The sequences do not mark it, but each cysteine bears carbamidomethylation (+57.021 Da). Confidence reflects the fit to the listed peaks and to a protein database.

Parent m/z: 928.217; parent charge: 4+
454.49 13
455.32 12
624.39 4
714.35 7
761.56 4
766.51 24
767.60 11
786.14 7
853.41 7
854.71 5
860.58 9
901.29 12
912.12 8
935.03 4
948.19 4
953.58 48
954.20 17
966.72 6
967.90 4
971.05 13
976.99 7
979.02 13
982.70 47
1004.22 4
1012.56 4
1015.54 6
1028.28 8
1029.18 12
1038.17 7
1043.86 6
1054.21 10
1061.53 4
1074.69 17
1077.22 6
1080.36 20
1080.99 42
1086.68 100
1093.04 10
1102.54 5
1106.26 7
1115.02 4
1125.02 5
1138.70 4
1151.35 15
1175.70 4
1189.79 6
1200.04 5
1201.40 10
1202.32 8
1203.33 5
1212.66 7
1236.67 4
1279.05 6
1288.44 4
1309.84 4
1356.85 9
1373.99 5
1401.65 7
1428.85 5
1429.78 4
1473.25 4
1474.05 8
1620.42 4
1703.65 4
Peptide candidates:
1. QPTQPPPLPAAEAEKPESSVSSATGDGNLSPSQPPLK (90%)
Calculated monoisotopic mass: 3708.8483 Da | Explained intensity: 19% | Cleavages seen: 8 of 36 | Protein: Zinc finger E-box-binding homeobox 1 (ZEB1, P37275) | Observed mass: 3708.839 Da
Marked peaks:
| m/z | ion |
|---|---|
| 454.49 | y4 |
| 766.51 | y7 |
| 853.41 | y8 |
| 966.72 | y9 |
| 1080.99 | y10 |
| 1309.84 | y13 |
| 935.03 | b18++ |
| 1028.28 | b20++ |
| 1201.40 | b24++ |
| 767.60 | y7 isotope |
| 967.90 | y9 isotope |

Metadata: organism=Homo sapiens. Recorded for this sample: strain: CAL-51; material: cell lysate immunoprecipitate; health: breast carcinoma; treatment: control IgG; extract: SDS-PAGE gel band above 170 kDa. The digestion used trypsin. Tandem mass spectra were obtained on LTQ Orbitrap Elite. The fragment scans are low resolution (about ±0.5 m/z).